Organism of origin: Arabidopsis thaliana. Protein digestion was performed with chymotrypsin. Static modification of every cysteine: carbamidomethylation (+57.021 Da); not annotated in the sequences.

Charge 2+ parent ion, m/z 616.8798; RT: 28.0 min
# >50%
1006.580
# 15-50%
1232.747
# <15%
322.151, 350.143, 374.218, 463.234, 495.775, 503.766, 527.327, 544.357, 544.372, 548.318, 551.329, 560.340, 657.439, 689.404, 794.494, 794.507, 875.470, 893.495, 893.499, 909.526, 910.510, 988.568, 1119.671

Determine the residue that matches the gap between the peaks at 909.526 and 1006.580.
The match is proline (P): gap 97.054, residue mass 97.053.

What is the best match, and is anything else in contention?
  LIPDHIKRQL (confident)

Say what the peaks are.
mz,ion
1006.580,y8
1232.747,prec
909.526,y7
657.439,y5
544.357,y4
988.568,y8-H2O
1119.671,y9
794.494,y6
560.340,y9++
689.404,b6
527.327,y4-NH3
551.329,b9++

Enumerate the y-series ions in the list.
y4, y5, y6, y7, y8 and y9.

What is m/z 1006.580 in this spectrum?
The m/z 1006.580 peak is y8, meaning the last 8 residues (PDHIKRQL), charge 1+.

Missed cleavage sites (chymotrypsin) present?
1, on the C-terminal side of L1.

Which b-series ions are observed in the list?
b6 and b9.